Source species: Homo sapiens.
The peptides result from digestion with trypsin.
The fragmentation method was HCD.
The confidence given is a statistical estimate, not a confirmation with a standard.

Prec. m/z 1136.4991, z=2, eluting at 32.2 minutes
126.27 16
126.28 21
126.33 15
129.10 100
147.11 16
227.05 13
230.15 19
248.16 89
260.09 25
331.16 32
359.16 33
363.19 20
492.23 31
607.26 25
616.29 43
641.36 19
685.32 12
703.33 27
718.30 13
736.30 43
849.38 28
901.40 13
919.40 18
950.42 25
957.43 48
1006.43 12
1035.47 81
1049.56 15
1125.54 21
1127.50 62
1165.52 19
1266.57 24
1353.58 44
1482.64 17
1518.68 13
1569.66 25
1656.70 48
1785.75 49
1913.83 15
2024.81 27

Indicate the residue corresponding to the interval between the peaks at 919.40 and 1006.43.
A residue mass of 87.03, that of serine (S), matches the observed gap of 87.03.

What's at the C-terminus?
Lysine, symbol K.

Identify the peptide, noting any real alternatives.
SDGVKESSESTNTTIEDEDTK 0.99

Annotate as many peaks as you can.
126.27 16 none
126.28 21 none
126.33 15 none
129.10 100 y1-18
147.11 16 y1
227.05 13 none
230.15 19 y2-18
248.16 89 y2
260.09 25 b3
331.16 32 a4
359.16 33 b4
363.19 20 y3
492.23 31 y4
607.26 25 y5
616.29 43 b6
641.36 19 none
685.32 12 b7-18
703.33 27 b7
718.30 13 y6-18
736.30 43 y6
849.38 28 y7
901.40 13 b9-18
919.40 18 b9
950.42 25 y8
957.43 48 y17^2
1006.43 12 b10
1035.47 81 y19^2
1049.56 15 none
1125.54 21 none
1127.50 62 p-18^2
1165.52 19 y10
1266.57 24 y11
1353.58 44 y12
1482.64 17 y13
1518.68 13 b15-18
1569.66 25 y14
1656.70 48 y15
1785.75 49 y16
1913.83 15 y17
2024.81 27 b19

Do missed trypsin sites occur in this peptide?
1; cleavage was missed after K5.

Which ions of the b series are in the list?
b3, b4, b6, b7, b9, b10 and b19.

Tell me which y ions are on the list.
y1, y2, y3, y4, y5, y6, y7, y8, y10, y11, y12, y13, y14, y15, y16, y17 and y19.